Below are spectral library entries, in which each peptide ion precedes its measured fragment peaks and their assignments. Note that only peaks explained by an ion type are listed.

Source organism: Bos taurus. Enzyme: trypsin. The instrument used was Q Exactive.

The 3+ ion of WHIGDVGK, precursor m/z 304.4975
204.135, 100 (y2)
129.103, 85 (y1-H2O)
110.072, 48 (immonium H)
147.113, 48 (y1)
324.147, 47 (b2)
130.087, 34 (y1-NH3)
159.092, 27 (immonium W)
475.253, 25 (y5)
187.109, 24 (y2-NH3)
423.200, 24 (int HIGD)
186.125, 21 (y2-H2O)
609.280, 14 (b5)
437.232, 9 (b3)
418.232, 9 (y4)
588.337, 9 (y6)
286.141, 5 (int IGD)
494.253, 5 (b4)
457.242, 4 (y5-H2O)
101.108, 4 (immonium K)
296.152, 3 (a2)
308.173, 3 (int HIG)
570.327, 2 (y6-H2O)
Probability: 0.99